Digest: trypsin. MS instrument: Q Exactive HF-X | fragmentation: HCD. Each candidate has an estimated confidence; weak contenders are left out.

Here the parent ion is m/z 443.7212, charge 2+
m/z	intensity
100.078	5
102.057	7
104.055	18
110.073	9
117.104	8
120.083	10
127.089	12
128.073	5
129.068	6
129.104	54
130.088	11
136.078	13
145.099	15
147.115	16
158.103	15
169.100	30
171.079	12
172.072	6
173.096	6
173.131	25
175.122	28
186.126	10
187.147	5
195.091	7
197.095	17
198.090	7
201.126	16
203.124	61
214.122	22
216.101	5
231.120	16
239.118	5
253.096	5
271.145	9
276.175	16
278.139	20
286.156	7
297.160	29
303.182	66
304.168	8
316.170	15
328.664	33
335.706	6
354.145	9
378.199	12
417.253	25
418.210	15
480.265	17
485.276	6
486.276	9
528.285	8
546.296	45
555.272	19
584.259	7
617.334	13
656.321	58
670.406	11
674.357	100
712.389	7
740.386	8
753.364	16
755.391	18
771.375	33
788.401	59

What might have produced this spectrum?
MVTHDQR
How sure: 0.99

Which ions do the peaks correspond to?
* 104.055 = immonium M
* 110.073 = immonium H
* 175.122 = y1+
* 203.124 = a2+
* 231.120 = b2+
* 278.139 = y4++
* 286.156 = y2-NH3+
* 303.182 = y2+
* 328.664 = y5++
* 354.145 = internal THD
* 378.199 = y6++
* 418.210 = y3+
* 555.272 = y4+
* 584.259 = b5+
* 656.321 = y5+
* 755.391 = y6+

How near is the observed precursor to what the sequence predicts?
That is an error of +17.1 ppm, since the calculated m/z is 443.7136.

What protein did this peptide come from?
Putative hemin import ATP-binding protein HrtA (RAK27_12800, A0AAW9K4P1, Carnobacterium maltaromaticum), residues 197 to 203 (not unique: other genes encoding it, 1).

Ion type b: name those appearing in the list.
b2 and b5.

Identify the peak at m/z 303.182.
The signal at m/z 303.182 corresponds to y2+, namely the last 2 residues (QR), charge 1+.